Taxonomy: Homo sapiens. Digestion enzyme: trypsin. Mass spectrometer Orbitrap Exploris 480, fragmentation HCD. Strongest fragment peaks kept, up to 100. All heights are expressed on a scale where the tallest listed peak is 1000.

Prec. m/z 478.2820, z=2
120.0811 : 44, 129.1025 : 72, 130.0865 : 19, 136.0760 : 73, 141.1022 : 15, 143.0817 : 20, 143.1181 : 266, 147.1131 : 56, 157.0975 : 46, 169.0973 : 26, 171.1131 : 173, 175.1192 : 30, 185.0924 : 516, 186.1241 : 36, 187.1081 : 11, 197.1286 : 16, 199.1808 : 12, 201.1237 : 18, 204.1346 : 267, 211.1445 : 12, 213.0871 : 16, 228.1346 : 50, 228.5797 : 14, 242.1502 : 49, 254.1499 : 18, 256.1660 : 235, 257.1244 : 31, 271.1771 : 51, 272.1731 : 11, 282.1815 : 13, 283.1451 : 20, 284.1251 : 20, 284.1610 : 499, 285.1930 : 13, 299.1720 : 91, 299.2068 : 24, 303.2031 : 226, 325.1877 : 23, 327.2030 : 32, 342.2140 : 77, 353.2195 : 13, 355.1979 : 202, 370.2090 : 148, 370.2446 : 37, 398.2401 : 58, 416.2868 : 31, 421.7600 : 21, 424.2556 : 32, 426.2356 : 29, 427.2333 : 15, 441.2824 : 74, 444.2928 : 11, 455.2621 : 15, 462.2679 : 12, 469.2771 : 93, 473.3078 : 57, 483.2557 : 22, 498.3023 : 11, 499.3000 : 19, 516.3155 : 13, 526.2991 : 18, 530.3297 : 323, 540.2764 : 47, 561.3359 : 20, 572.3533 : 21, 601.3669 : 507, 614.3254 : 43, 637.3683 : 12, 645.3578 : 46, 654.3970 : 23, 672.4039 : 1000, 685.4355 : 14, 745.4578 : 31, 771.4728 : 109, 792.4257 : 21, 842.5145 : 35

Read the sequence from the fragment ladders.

Taking the precursor at m/z 478.2820 with its charge of 2+, we get a neutral mass of 954.549 Da.

y series, read from the C-terminus, beginning at water plus a proton (19.018):
y1 147.1131: +128.0953 = K
y2 204.1346: +57.0215 = G
y3 303.2031: +99.0685 = V
y4 416.2868: +113.0837 = L/I
y5 473.3078: +57.0210 = G
y6 530.3297: +57.0219 = G
y7 601.3669: +71.0372 = A
y8 672.4039: +71.0370 = A
y9 771.4728: +99.0689 = V
y10 842.5145: +71.0417 = A
What remains between the final y ion and the whole peptide (MH+)? 113.04 = A with the terminal +42.01

b ions: N-terminus first, starting mass one proton (1.007):
b2 185.0924: +184.0851 = a gap that may be P + S (this step gives no order)
b3 284.1610: +99.0686 = V
b4 355.1979: +71.0369 = A
b5 426.2356: +71.0377 = A
b6 483.2557: +57.0201 = G
b7 540.2764: +57.0207 = G

This spectrum was matched to [Acetyl]-AAVAAGGLVGK, which has a computed mass of 954.550 Da. The steps do not tell L from I, so the letters chosen there are not shown by the ladders.

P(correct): 0.99
Ion assignments:
147.1131 → y1+
204.1346 → y2+
303.2031 → y3+
416.2868 → y4+
473.3078 → y5+
530.3297 → y6+
601.3669 → y7+
672.4039 → y8+
771.4728 → y9+
842.5145 → y10+
421.7600 → y10++
185.0924 → b2+
284.1610 → b3+
355.1979 → b4+
426.2356 → b5+
483.2557 → b6+
540.2764 → b7+
129.1025 → y1-H2O+
130.0865 → y1-NH3+
186.1241 → y2-H2O+
187.1081 → y2-NH3+
285.1930 → y3-H2O+
157.0975 → a2+
256.1660 → a3+
327.2030 → a4+
398.2401 → a5+
455.2621 → a6+
469.2771 → precursor-H2O++
143.0817 → int AA
143.1181 → int AV-CO
171.1131 → int AV
228.1346 → int GGL
242.1502 → int AVA
257.1244 → int AAGG
299.1720 → int VAAG